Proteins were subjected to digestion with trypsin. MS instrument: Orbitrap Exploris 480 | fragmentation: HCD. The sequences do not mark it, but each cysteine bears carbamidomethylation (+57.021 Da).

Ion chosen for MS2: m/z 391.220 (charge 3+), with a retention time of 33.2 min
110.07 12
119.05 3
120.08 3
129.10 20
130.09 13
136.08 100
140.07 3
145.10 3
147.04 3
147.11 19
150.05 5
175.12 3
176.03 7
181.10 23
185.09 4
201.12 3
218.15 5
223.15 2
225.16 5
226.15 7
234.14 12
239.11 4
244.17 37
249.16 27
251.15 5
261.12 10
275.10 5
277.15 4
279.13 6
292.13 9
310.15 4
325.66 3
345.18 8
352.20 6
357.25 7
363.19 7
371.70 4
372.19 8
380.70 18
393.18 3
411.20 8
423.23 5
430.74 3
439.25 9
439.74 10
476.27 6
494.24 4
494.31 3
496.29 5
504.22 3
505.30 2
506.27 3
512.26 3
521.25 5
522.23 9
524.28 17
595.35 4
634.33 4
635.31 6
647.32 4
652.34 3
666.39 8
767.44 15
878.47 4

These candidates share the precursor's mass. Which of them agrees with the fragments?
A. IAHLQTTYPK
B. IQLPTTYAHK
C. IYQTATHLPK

C
Tally of matched b and y ions: 2 for A, 1 for B and 8 for C.

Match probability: 0.99
Fragment annotation: immonium H = 110.07; y1-H2O = 129.10; y1-NH3 = 130.09; immonium Y = 136.08; y1 = 147.11; internal HL-CO = 223.15; y2-H2O = 226.15; internal TH = 239.11; y2 = 244.17; a2 = 249.16; internal HL = 251.15; b2 = 277.15; internal YQ = 292.13; internal ATH = 310.15; internal THL = 352.20; y3 = 357.25; internal TATH = 411.20; internal ATHL = 423.23; y8-H2O++ = 439.25; y8-NH3++ = 439.74; y4 = 494.31; y5 = 595.35; y6 = 666.39; y7 = 767.44; y8-NH3 = 878.47